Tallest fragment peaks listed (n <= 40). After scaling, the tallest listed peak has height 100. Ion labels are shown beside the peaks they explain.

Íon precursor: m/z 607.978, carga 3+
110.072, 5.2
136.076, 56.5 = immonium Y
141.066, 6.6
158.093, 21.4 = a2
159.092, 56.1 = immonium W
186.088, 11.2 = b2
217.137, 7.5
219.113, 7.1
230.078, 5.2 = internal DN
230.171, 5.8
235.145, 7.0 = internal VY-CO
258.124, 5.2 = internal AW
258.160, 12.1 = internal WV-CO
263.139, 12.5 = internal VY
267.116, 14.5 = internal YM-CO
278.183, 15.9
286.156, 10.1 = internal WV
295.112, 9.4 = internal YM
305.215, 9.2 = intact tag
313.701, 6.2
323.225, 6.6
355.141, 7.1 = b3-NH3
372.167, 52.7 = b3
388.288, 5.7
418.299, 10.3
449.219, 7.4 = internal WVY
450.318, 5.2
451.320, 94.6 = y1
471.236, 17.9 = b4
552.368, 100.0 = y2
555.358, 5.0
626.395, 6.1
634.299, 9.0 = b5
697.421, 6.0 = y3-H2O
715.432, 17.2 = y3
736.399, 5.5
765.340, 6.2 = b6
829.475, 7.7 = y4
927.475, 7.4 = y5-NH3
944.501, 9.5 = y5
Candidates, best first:
  NAWVYMLDNYTK(tmtpro) (0.99)
Mods: a TMTpro tag on K12
Calculated monoisotopic mass: 1820.9092 Da
Matched intensity: 85%
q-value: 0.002
Measured neutral mass: 1820.912 Da

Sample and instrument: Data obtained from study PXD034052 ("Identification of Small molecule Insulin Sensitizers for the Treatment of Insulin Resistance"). Sample organism: Mus musculus. Sample details: multiplex: pooled TMTpro-16plex channels of mixed experimental conditions. Proteins were digested with trypsin. Peptides were fragmented with HCD and the spectra were recorded on Orbitrap Eclipse.